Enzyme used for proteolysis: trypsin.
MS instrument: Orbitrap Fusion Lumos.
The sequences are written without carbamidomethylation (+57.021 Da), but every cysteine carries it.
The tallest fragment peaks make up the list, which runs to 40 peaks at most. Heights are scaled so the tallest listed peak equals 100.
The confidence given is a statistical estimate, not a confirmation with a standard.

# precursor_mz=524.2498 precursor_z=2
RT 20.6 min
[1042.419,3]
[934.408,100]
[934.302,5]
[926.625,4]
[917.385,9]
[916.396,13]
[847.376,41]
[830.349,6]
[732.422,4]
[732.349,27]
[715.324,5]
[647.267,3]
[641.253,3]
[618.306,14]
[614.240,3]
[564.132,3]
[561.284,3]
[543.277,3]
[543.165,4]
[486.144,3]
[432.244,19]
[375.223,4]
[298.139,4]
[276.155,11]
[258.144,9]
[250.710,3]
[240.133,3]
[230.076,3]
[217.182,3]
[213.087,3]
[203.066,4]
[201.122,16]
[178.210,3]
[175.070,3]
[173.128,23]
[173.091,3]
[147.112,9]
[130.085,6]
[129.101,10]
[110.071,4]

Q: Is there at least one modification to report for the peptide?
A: No, none to report.

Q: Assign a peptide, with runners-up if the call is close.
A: ISDNGEGVEK [high, 99%]

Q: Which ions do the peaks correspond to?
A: y1-18 129.101, y1-17 130.085, y1 147.112, a2 173.128, internal SD-28 175.070, b2 201.122, internal SD 203.066, internal DN 230.076, y2-18 258.144, y2 276.155, b3-18 298.139, y3 375.223, y4 432.244, y5-18 543.277, y5 561.284, y6 618.306, y7-17 715.324, y7 732.349, y8-17 830.349, y8 847.376, y9-18 916.396, y9-17 917.385, y9 934.408